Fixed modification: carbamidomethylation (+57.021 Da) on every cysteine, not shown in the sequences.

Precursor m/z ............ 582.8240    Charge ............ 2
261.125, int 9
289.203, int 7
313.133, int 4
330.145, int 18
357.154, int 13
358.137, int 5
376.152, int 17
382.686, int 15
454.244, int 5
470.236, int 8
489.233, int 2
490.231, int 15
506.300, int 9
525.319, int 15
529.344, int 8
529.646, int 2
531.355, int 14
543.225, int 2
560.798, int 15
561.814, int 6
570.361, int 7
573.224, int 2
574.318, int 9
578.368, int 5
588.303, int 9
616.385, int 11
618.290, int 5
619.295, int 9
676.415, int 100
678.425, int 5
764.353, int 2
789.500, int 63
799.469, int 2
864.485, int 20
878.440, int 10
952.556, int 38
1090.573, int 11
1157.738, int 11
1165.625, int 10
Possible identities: not identified

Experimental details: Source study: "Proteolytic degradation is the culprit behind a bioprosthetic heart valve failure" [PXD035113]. Species of origin: Homo sapiens. Cleavage enzyme: trypsin. Mass spectrometer used: maXis.